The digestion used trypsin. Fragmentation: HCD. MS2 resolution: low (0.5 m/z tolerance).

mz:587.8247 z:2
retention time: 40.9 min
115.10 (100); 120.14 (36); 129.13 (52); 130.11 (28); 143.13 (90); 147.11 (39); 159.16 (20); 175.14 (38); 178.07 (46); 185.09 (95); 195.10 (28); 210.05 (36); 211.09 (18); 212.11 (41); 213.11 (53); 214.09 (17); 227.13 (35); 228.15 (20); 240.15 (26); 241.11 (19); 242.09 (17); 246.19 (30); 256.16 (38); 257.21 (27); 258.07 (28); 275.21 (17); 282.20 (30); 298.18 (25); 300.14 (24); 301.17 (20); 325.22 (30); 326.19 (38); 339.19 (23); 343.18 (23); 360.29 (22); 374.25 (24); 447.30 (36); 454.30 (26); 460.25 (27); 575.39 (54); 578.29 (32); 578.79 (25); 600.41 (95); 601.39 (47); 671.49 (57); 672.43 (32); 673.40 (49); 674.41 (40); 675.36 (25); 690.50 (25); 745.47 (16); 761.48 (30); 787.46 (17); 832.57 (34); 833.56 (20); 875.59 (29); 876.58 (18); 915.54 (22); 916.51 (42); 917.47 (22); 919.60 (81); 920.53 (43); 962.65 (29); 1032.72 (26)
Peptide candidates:
1. [+43.0058]-VLSAADKSNVK, good
Mods: carbamylation on the N-terminus; Elemental formula: C49H87N15O18; Calculated mass: 1173.6354 Da; Precursor error: -0.4 ppm; Share of listed intensity explained: 44%; Cleavages seen: 10 of 10; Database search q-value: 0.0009; Residues whose order the peaks leave open: none
Peak labels: 115.10: a_1 | 600.41: b_6 | 143.13: b_1 | 919.60: y_9 | 575.39: y_5 | 129.13: y_1-H2O | 601.39: b_6 isotope | 920.53: y_9 isotope | 147.11: y_1 | 256.16: b_2 | 447.30: y_4 | 832.57: y_8 | 325.22: b_3-H2O | 246.19: y_2 | 761.48: y_7 | 460.25: y_9^2 | 1032.72: y_10 | 690.50: y_6 | 578.79: p-H2O^2 | 343.18: b_3 | 360.29: y_3 | 833.56: y_8 isotope | 787.46: a_8